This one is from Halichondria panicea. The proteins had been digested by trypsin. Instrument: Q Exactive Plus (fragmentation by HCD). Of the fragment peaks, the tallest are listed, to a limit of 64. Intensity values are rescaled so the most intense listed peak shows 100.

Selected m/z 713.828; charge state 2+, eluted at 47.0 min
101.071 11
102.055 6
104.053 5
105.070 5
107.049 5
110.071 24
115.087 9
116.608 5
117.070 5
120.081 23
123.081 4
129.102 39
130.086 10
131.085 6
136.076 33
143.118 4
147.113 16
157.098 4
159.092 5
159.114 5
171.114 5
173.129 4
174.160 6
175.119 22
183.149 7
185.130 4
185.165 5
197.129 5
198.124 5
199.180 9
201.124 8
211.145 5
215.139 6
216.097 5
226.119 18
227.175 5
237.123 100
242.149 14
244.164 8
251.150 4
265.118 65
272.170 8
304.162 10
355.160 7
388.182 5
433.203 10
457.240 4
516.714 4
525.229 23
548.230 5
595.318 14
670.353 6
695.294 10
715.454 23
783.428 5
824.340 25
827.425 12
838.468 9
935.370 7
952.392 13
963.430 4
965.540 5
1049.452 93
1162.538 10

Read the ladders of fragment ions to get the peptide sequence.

For the precursor at m/z 713.828 in charge state 2+, the neutral mass is 1425.641 Da.

y ions read from the C-terminal end; the starting point is water plus a proton (19.018):
y1 175.119: +156.101 = R
y2 304.162: +129.043 = E
y3 433.203: +129.041 = E
y4 548.230: +115.027 = D
y5 695.294: +147.064 = F
y6 824.340: +129.046 = E
y7 952.392: +128.052 = Q
y8 1049.452: +97.060 = P
y9 1162.538: +113.086 = L/I
Mass difference, last y ion to MH+: 264.11 = a mass that would fit T + Y

The steps fix (264.11 Da)LPQEFDEER, where a mass stands for residues that they leave open. L stands for leucine or isoleucine, which have the same mass.

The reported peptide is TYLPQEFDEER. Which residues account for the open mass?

- TY: calculated 264.111, observed 264.11
Whole peptide: calculated 1425.641 Da, measured 1425.641.

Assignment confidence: very high, 99%
Ion assignments:
237.123  a2
1049.452  y8
265.118  b2
136.076  imm Y
824.340  y6
120.081  imm F
525.229  y8^2
175.119  y1
226.119  internal PQ
952.392  y7
101.071  imm Q
1162.538  y9
433.203  y3
304.162  y2
695.294  y5
355.160  internal PQE
183.149  internal LP-CO
935.370  y7-NH3
102.055  imm E
211.145  internal LP
198.124  internal PQ-CO
548.230  y4
516.714  y8-NH3^2
457.240  b4-H2O